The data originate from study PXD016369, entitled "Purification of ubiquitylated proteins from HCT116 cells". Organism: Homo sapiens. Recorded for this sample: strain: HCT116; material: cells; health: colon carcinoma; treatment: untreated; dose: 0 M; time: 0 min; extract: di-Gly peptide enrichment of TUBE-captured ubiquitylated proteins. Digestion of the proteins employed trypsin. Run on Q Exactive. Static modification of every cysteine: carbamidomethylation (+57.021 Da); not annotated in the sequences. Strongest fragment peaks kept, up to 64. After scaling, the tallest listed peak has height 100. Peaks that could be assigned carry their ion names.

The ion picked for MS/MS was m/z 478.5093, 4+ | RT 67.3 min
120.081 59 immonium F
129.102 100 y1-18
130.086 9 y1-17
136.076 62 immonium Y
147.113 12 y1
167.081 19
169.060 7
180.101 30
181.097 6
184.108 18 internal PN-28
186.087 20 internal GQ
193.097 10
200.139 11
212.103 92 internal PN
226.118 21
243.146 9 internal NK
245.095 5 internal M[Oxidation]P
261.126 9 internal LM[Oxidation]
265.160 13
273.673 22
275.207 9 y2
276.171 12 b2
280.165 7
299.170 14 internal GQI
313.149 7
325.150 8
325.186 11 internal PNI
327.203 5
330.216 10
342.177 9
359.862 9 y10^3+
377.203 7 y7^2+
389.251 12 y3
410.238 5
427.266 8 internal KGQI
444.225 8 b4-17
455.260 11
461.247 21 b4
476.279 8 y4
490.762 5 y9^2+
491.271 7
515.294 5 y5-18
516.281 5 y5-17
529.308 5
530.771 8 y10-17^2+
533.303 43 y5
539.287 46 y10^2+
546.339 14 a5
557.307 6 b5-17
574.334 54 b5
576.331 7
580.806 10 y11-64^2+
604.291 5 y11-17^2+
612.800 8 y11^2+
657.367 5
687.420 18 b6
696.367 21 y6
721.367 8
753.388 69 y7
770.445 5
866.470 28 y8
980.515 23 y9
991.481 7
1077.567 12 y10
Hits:
1. FKGQILM[Oxidation]PNIGYGSNKK | very high
Molecular formula: C86H139N23O24S
Monoisotopic mass: 1910.0084 Da
Bond coverage: 14 of 16
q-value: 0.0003
Order not fixed by the main ion series: F1-K2, G3-Q4